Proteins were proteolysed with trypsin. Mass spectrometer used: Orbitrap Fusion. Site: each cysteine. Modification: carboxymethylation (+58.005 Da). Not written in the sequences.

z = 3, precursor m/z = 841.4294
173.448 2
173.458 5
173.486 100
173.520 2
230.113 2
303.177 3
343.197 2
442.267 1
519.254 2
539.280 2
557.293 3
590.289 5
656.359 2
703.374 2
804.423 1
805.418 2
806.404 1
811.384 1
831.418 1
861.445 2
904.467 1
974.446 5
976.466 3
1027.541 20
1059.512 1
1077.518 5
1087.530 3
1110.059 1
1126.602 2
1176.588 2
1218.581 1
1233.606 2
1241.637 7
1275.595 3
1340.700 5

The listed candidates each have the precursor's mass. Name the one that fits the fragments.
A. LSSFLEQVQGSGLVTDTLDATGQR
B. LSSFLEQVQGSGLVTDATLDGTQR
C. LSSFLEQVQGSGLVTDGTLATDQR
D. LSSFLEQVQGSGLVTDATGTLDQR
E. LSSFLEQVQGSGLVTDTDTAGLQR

C. Per candidate, the matched b and y ions number 8 for A, 8 for B, 12 for C, 8 for D and 8 for E.

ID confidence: confident
Interpreted peaks:
303.177 y_2
519.254 y_4
590.289 y_5
703.374 y_6
804.423 y_7
805.418 b_7
861.445 y_8
904.467 b_8
976.466 y_9
1059.512 y_10-18
1077.518 y_10
1176.588 b_11
1233.606 b_12
Apparently also in the isolation window: TTGFGMIYDSLDYAK (2+), giving y_7 811.384, y_8 974.446, y_9 1087.530, y_11 1275.595